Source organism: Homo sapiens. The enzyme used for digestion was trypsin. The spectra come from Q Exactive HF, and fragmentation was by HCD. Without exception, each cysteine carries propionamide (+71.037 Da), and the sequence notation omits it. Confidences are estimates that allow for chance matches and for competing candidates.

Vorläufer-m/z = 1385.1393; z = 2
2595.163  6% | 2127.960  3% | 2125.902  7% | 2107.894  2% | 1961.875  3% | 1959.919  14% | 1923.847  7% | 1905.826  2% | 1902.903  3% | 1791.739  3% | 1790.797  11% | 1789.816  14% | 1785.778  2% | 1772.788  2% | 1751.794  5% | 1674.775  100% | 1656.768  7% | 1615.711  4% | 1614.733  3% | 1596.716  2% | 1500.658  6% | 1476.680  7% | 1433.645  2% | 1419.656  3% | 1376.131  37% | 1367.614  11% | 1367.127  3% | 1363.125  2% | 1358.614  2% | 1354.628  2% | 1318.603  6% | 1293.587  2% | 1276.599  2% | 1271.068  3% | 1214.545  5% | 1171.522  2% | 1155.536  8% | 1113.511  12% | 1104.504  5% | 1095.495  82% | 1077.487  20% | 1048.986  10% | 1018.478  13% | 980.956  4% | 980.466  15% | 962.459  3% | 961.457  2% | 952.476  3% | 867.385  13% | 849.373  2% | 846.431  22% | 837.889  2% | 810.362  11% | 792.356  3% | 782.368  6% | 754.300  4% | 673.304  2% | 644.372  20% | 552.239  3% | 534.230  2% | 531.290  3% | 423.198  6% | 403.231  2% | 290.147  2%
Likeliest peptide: EVISDEHGIDPTGTYHGDSDLQLDR [very strong]
Modified residues: none; Molecular formula: C116H177N33O46; Monoisotopic mass: 2768.2525 Da; Backbone bonds with an ion: 20 of 24; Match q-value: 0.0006; From protein: Tubulin beta chain (TUBB, P07437); Position in protein: 22-46; Species: Homo sapiens; Order not shown by the fragments: E1-V2, S4-D5, P11-T12, S19-D20
Marked peaks: y2 = 290.147 | y3 = 403.231 | int. HGID = 423.198 | y4 = 531.290 | y5 = 644.372 | b6 = 673.304 | a7 = 782.368 | b7-18 = 792.356 | b7 = 810.362 | y15^2 = 837.889 | y7 = 846.431 | b8-18 = 849.373 | b8 = 867.385 | a9 = 952.476 | y8 = 961.457 | b9-18 = 962.459 | b9 = 980.466 | y9 = 1018.478 | y19^2 = 1048.986 | b10-18 = 1077.487 | b10 = 1095.495 | y20-18^2 = 1104.504 | y20^2 = 1113.511 | y10 = 1155.536 | y22^2 = 1214.545 | y23^2 = 1271.068 | b12 = 1293.587 | y11 = 1318.603 | precursor-18^2 = 1376.131 | y12 = 1419.656 | b14-18 = 1433.645 | y13 = 1476.680 | b15-18 = 1596.716 | b15 = 1614.733 | y15-18 = 1656.768 | y15 = 1674.775 | b16 = 1751.794 | y16-17 = 1772.788 | y16 = 1789.816 | b17-18 = 1790.797 | y17 = 1902.903 | b18-18 = 1905.826 | b18 = 1923.847 | y18 = 1959.919 | b20-18 = 2107.894 | b20 = 2125.902 | b24 = 2595.163